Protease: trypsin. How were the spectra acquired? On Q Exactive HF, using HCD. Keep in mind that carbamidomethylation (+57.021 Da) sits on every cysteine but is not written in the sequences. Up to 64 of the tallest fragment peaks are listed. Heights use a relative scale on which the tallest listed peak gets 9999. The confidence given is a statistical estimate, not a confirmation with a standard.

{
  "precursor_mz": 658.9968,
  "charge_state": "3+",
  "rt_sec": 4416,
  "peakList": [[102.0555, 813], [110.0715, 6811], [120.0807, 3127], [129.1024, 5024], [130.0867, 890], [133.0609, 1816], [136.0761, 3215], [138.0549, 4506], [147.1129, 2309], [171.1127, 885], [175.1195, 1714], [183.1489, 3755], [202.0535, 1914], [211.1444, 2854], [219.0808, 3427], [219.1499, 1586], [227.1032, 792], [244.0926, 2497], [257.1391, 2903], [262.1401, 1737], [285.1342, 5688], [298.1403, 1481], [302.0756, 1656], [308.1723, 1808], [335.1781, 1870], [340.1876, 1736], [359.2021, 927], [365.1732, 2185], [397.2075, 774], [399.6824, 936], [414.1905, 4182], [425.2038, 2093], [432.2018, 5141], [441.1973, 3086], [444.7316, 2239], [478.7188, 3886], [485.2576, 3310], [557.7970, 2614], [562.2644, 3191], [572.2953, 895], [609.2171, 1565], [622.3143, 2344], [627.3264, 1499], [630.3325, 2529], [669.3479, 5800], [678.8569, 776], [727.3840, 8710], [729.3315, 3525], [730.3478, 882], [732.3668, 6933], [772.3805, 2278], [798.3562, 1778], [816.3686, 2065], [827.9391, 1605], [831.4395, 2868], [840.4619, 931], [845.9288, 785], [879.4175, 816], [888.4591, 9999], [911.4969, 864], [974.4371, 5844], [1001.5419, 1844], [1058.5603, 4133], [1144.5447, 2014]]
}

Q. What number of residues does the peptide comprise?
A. Residue count: 18.

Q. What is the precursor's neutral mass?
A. It is 1973.969 Da, since (m/z − 1.00728) × 3 gives that value.

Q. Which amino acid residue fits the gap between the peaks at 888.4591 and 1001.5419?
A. Gap of 113.0828 observed, consistent with residue mass 113.0841 for leucine or isoleucine (L/I).

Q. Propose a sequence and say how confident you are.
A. HFFPEASTGLGVGLHYDK, probability 99%

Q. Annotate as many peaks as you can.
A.
102.06 → Imm-E
110.07 → Imm-H
120.08 → Imm-F
129.10 → y1-18
130.09 → y1-17
136.08 → Imm-Y
147.11 → y1
171.11 → GL internal
227.10 → PE internal
257.14 → a2
262.14 → y2
285.13 → b2
298.14 → PEA internal
308.17 → GLH internal
365.17 → b6^2+
399.68 → b7-18^2+
414.19 → b3-18
425.20 → y3
432.20 → b3
444.73 → y8^2+
478.72 → b9-18^2+
562.26 → y4
622.31 → b12^2+
729.33 → b6
732.37 → y6
772.38 → y15^2+
798.36 → b7-18
816.37 → b7
831.44 → y7
845.93 → y16^2+
888.46 → y8
974.44 → b9
1001.54 → y9
1058.56 → y10
1144.54 → b11

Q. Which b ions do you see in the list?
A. b2, b3, b6, b7, b9, b11 and b12.